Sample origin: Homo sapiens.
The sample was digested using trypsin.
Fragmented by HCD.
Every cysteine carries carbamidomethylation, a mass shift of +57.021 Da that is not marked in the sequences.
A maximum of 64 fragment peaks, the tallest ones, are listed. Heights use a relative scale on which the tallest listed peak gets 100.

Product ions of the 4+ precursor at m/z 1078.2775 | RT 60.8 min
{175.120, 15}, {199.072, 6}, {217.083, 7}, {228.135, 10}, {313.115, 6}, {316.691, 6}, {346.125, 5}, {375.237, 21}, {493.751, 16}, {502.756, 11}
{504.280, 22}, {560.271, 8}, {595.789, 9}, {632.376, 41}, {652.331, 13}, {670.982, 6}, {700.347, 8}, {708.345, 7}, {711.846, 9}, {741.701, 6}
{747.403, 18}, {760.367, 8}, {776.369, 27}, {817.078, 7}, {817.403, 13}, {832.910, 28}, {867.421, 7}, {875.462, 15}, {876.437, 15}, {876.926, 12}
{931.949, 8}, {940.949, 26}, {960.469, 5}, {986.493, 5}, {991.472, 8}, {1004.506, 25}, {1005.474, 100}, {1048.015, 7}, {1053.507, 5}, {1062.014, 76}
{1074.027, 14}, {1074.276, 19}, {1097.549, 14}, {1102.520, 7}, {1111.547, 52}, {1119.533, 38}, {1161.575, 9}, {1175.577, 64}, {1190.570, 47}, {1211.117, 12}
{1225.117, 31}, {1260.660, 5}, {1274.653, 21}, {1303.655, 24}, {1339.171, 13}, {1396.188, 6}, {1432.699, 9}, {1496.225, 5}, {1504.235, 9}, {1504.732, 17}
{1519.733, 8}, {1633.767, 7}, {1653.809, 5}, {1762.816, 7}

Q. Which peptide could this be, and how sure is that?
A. [Acetyl]-MIRQERSTSYQELSEELVQVVENSELADEQDKETVR
Confidence in the match: 0.99

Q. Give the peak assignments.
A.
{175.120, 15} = y1, {199.072, 6} = int. SE-H2O, {217.083, 7} = int. SE, {228.135, 10} = int. VQ, {313.115, 6} = ?, {316.691, 6} = y5 2+, {346.125, 5} = int. SEE, {375.237, 21} = y3, {493.751, 16} = y8-H2O 2+, {502.756, 11} = y8 2+
{504.280, 22} = y4, {560.271, 8} = y9 2+, {595.789, 9} = y10 2+, {632.376, 41} = y5, {652.331, 13} = y11 2+, {670.982, 6} = ?, {700.347, 8} = b5, {708.345, 7} = b17 3+, {711.846, 9} = b11 2+, {741.701, 6} = ?
{747.403, 18} = y6, {760.367, 8} = y13 2+, {776.369, 27} = b12 2+, {817.078, 7} = b20 3+, {817.403, 13} = ?, {832.910, 28} = b13 2+, {867.421, 7} = b14-H2O 2+, {875.462, 15} = y7, {876.437, 15} = ?, {876.926, 12} = ?
{931.949, 8} = b15-H2O 2+, {940.949, 26} = b15 2+, {960.469, 5} = ?, {986.493, 5} = y8-H2O, {991.472, 8} = ?, {1004.506, 25} = y8, {1005.474, 100} = b16 2+, {1048.015, 7} = ?, {1053.507, 5} = b17-NH3 2+, {1062.014, 76} = b17 2+
{1074.027, 14} = parent-NH3 4+, {1074.276, 19} = parent-NH3 4+ M+1, {1097.549, 14} = ?, {1102.520, 7} = ?, {1111.547, 52} = b18 2+, {1119.533, 38} = y9, {1161.575, 9} = ?, {1175.577, 64} = b19 2+, {1190.570, 47} = y10, {1211.117, 12} = ?
{1225.117, 31} = b20 2+, {1260.660, 5} = ?, {1274.653, 21} = b21 2+, {1303.655, 24} = y11, {1339.171, 13} = b22 2+, {1396.188, 6} = b23 2+, {1432.699, 9} = y12, {1496.225, 5} = ?, {1504.235, 9} = b25 2+, {1504.732, 17} = b25 2+ M+1
{1519.733, 8} = y13, {1633.767, 7} = y14, {1653.809, 5} = b28 2+, {1762.816, 7} = y15

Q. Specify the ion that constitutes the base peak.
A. The identity of the m/z 1005.474 peak is b16 2+: the first 16 residues (MIRQERSTSYQELSEE), charge 2+.

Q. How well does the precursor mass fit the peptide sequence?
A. Taking 1078.2737 as the calculated m/z, the error equals +3.5 ppm.